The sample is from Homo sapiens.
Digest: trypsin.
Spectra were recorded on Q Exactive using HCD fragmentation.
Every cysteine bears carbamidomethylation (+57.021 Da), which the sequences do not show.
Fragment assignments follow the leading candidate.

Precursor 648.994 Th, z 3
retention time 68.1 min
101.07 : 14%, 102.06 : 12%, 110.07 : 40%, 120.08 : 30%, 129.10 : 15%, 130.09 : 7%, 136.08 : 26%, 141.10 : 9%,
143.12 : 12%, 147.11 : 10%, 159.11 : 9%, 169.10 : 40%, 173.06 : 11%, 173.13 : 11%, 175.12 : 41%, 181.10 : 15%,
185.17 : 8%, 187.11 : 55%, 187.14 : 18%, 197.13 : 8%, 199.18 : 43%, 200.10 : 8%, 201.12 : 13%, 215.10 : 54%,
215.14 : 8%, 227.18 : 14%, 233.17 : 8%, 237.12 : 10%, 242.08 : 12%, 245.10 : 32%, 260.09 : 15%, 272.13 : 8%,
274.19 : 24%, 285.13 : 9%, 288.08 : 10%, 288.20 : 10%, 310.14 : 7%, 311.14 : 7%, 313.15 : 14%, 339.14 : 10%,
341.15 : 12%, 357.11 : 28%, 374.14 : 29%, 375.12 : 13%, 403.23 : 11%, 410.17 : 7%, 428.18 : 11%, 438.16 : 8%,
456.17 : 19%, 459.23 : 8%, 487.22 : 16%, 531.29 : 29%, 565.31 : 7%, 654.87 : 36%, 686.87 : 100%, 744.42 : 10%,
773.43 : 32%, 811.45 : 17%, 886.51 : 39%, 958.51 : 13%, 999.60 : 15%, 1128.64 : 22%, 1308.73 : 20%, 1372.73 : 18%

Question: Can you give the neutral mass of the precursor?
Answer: 1943.960 Da = 3 × (m/z − 1.00728).

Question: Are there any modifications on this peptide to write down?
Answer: Yes. What should be reported: oxidation on M8 and a diglycine remnant of ubiquitin on K12.

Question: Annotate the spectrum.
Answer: y1 +R 175.12 | y2 +V 274.19 | y3 +E 403.23 | y4 +Q 531.29 | y5 +K(+114.04) 773.43 | y6 +L 886.51 | y7 +I 999.60 | y8 +E 1128.64 | y10 +PM(+15.99) 1372.73 | y10++ 686.87 | b2 +VD 215.10 | b3 +G 272.13 | y10-CH4SO 1308.73 | y10-CH4SO++ 654.87 | b5-H2O 456.17 | a2 187.11 | int. GDS-H2O 242.08 | int. GDS 260.09 | int. DGD 288.08 | int. PM(+15.99)E 374.14 | int. DGDS 375.12 | int. PM(+15.99)EI 487.22 | immonium Q 101.07 | immonium E 102.06

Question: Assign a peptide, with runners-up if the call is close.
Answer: {"VDGDSVPM(+15.99)EILK(+114.04)QEVR": "high, 99%"}